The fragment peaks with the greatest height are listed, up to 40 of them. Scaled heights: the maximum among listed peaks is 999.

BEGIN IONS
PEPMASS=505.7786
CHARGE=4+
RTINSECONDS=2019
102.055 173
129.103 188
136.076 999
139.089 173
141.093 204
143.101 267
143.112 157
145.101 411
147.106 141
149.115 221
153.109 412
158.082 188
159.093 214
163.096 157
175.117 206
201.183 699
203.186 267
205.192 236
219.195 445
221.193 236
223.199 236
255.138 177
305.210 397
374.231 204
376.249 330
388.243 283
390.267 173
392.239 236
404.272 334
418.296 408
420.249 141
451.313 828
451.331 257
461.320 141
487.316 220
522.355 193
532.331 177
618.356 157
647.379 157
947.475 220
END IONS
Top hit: [iTRAQ8plex]-LNDGNEYLFQAK[iTRAQ8plex]
Probability: 99%
Not ruled out: none close
PTMs: an iTRAQ 8-plex tag on the N-terminus and an iTRAQ 8-plex tag on K12
Formula: C77[13C]14H142N22[15N]2O27
Backbone bonds with an ion: 6 of 11
Protein match: Spectrin beta chain (SPTBN1, A0ABI7VQT8)
Protein's organism: Felis catus
Peak annotations: 102.06 -> E immonium, 136.08 -> Y immonium, 305.21 -> intact tag, 418.30 -> b1, 451.31 -> y1, 522.36 -> y2, 532.33 -> b2, 647.38 -> b3, 947.48 -> b6

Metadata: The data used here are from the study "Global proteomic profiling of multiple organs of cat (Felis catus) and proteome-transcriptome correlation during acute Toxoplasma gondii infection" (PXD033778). The analysed material came from Felis catus. Cats were orally infected with Toxoplasma gondii PRU cysts or given PBS, and six organs were harvested on day 7 post-infection. iTRAQ 8-plex proteomics compared infected and control cats in each organ. Sample conditions: time: 7 days post-infection. enzyme=trypsin. Acquisition instrument: TripleTOF 5600.